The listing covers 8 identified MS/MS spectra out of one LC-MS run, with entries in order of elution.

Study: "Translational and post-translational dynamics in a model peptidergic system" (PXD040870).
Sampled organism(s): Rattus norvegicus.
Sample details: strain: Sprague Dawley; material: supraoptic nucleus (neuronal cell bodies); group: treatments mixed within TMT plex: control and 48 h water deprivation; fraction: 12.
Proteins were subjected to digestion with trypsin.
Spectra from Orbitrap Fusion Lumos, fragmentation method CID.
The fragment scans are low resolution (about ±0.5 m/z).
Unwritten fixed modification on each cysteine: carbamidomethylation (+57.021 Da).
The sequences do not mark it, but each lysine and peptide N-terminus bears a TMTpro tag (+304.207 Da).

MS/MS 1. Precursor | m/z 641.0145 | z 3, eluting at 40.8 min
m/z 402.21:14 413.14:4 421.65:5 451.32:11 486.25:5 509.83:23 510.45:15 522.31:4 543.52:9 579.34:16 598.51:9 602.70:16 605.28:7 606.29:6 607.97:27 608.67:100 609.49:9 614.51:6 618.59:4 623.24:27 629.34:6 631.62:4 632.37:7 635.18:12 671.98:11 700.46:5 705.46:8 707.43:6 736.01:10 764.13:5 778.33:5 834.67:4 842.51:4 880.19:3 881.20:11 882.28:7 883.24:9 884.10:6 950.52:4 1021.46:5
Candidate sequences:
* DSVVHENEQGAK [99%]
Mods: only the fixed ones
Monoisotopic mass: 1920.0198 Da
Precursor error: +1.0 ppm
Matched intensity: 51%
Backbone bonds with an ion: 8 of 11
Protein match: G protein-coupled receptor 101 (Gpr101, D4ABK4)
Organism: Rattus norvegicus
Fragment assignments: y1 = 451.32, b6++ = 486.25, y2 = 522.31, b7++ = 543.52, y3 = 579.34, b8++ = 607.97, y8++ = 608.67, p-H2O+++ = 635.18, b9++ = 671.98, b10++ = 700.46, b4 = 705.46, y4 = 707.43, b11++ = 736.01, b5 = 842.51, y6 = 950.52

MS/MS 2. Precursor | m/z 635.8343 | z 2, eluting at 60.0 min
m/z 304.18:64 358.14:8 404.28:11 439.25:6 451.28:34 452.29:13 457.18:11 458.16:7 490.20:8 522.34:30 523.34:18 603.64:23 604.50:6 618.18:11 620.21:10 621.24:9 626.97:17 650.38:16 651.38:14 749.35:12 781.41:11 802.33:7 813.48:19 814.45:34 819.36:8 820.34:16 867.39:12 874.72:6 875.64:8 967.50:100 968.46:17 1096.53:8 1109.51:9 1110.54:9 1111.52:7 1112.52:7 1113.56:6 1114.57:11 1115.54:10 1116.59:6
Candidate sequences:
* VFTEADER [90%]
Mods: only the fixed ones
Monoisotopic mass: 1269.6526 Da
Precursor error: +1.2 ppm
Matched intensity: 39%
Backbone bonds with an ion: 4 of 7
Protein match: Phospholipase A-2-activating protein (Plaa, P54319)
Organism: Rattus norvegicus
Fragment assignments: y2 = 304.18, b1 = 404.28, y4 = 490.20, p-H2O++ = 626.97, b4 = 781.41, y7 = 867.39, b6 = 967.50, b6 isotope = 968.46, b7 = 1096.53

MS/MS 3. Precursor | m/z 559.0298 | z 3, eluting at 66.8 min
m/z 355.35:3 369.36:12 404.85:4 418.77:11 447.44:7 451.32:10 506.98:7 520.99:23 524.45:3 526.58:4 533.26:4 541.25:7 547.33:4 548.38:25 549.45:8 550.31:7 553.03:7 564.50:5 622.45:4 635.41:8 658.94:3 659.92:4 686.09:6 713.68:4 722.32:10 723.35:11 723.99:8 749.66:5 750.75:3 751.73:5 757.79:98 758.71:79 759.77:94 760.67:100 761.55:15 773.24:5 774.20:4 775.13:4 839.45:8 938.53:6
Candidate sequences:
* KVGFSPK [90%]
Mods: only the fixed ones
Monoisotopic mass: 1674.0650 Da
Precursor error: +1.5 ppm
Matched intensity: 19%
Backbone bonds with an ion: 6 of 6
Protein match: G1 to S phase transition 2 (Gspt2, A0A096MJE3)
Organism: Rattus norvegicus
Fragment assignments: b1++ = 369.36, b2++ = 418.77, b3++ = 447.44, y1 = 451.32, b4++ = 520.99, y2 = 548.38, y2 isotope = 549.45, b5++ = 564.50, y3 = 635.41, y5 = 839.45, y6 = 938.53

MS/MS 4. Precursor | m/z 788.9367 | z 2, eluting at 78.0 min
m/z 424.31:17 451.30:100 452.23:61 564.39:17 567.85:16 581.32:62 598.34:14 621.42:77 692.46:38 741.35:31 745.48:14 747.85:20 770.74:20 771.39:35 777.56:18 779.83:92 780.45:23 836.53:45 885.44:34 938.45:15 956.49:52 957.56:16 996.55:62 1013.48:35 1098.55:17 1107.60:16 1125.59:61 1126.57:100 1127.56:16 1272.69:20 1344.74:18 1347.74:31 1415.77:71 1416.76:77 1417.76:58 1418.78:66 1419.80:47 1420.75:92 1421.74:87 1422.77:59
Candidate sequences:
* FECGSAGLK [99%]
Mods: only the fixed ones
Monoisotopic mass: 1575.8576 Da
Precursor error: +0.8 ppm
Matched intensity: 52%
Backbone bonds with an ion: 7 of 8
Protein match: Peptide-N(4)-(N-acetyl-beta-glucosaminyl)asparagine amidase (Ngly1, Q5XI55)
Organism: Rattus norvegicus
Fragment assignments: a1 = 424.31, y1 = 451.30, y2 = 564.39, b2 = 581.32, y3 = 621.42, y4 = 692.46, b3 = 741.35, p-H2O++ = 779.83, y6 = 836.53, b5 = 885.44, b6-H2O = 938.45, b6 = 956.49, b6 isotope = 957.56, y7 = 996.55, b7 = 1013.48, a8 = 1098.55, y8-H2O = 1107.60, y8 = 1125.59, b8 = 1126.57, b8 isotope = 1127.56

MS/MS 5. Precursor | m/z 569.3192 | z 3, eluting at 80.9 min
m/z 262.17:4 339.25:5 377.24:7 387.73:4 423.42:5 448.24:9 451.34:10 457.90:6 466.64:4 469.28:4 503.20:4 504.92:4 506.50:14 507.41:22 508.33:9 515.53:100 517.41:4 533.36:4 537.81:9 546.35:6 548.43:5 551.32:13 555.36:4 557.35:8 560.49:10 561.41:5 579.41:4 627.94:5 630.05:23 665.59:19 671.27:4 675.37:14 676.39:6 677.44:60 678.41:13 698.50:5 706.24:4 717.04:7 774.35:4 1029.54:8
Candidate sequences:
* TSAIPASVNLADSR [99%]
Mods: only the fixed ones
Monoisotopic mass: 1704.9331 Da
Precursor error: +1.6 ppm
Matched intensity: 67%
Backbone bonds with an ion: 5 of 13
Fragment assignments: y2 = 262.17, y3 = 377.24, y4 = 448.24, y10-H2O++ = 506.50, b8-H2O++ = 507.41, y10++ = 515.53, b3-H2O = 546.35, b10++ = 630.05, b11++ = 665.59, y6 = 675.37, y6 isotope = 676.39, b4 = 677.44, b4 isotope = 678.41, y10 = 1029.54

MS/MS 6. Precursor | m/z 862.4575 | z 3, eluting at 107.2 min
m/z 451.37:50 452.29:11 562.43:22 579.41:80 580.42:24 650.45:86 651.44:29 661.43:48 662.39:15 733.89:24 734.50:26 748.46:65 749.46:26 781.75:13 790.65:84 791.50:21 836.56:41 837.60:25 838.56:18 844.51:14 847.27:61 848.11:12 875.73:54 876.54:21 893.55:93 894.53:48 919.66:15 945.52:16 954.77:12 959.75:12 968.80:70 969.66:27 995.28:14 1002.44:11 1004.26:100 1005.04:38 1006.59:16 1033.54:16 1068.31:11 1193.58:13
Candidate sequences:
* DLQSPSTCSEGLLGWAQK [99%]
Mods: only the fixed ones
Monoisotopic mass: 2584.3452 Da
Precursor error: +2.1 ppm
Matched intensity: 83%
Backbone bonds with an ion: 11 of 17
Protein match: Tankyrase 1 binding protein 1 (Tnks1bp1, D3ZF26)
Organism: Rattus norvegicus
Fragment assignments: y1 = 451.37, y1 isotope = 452.29, y2-NH3 = 562.43, y2 = 579.41, y2 isotope = 580.42, y3 = 650.45, y3 isotope = 651.44, b3 = 661.43, b3 isotope = 662.39, b11++ = 733.89, b4 = 748.46, b4 isotope = 749.46, b12++ = 790.65, y4 = 836.56, y4 isotope = 837.60, b13++ = 847.27, b14++ = 875.73, y5 = 893.55, y5 isotope = 894.53, y14++ = 919.66, b15-H2O++ = 959.75, b15++ = 968.80, b16++ = 1004.26, y6 = 1006.59, b7 = 1033.54, b17++ = 1068.31, b8 = 1193.58

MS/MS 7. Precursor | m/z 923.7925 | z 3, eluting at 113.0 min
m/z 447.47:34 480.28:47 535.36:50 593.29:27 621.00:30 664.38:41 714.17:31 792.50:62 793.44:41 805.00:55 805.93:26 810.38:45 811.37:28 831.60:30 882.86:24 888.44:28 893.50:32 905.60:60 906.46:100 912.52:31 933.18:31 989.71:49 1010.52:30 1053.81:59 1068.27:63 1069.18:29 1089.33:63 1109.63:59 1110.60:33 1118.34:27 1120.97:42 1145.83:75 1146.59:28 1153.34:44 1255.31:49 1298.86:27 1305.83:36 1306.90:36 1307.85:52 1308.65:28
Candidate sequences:
* DDFQTVVSEQCNHLQAIFASR [90%]
Mods: only the fixed ones
Monoisotopic mass: 2768.3513 Da
Precursor error: +1.6 ppm
Matched intensity: 53%
Backbone bonds with an ion: 9 of 20
Protein match: Glypican 4 (Gpc4, Q642B0)
Organism: Rattus norvegicus
Fragment assignments: y4 = 480.28, b2 = 535.36, y5 = 593.29, y6 = 664.38, y7 = 792.50, y7 isotope = 793.44, b4 = 810.38, b4 isotope = 811.37, y8-NH3 = 888.44, b5-H2O = 893.50, y8 = 905.60, b13++ = 933.18, b14++ = 989.71, b6 = 1010.52, b15++ = 1053.81, b16++ = 1089.33, b7 = 1109.63, b7 isotope = 1110.60, y19++ = 1118.34, b17++ = 1145.83

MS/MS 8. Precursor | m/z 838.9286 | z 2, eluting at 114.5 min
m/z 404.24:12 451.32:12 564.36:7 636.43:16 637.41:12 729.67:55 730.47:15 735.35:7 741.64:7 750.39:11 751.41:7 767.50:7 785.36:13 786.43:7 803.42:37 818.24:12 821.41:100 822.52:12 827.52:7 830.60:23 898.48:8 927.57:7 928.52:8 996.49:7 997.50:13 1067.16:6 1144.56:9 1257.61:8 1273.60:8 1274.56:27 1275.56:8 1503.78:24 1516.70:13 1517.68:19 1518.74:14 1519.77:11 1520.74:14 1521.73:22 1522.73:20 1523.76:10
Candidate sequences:
* VCGEFVFLMDR [90%]
Mods: only the fixed ones
Monoisotopic mass: 1675.8387 Da
Precursor error: +2.4 ppm
Matched intensity: 9%
Backbone bonds with an ion: 4 of 10
Fragment assignments: b1 = 404.24, b2 = 564.36, b4 = 750.39, b4 isotope = 751.41, y7 = 927.57, b6 = 996.49, y10 = 1273.60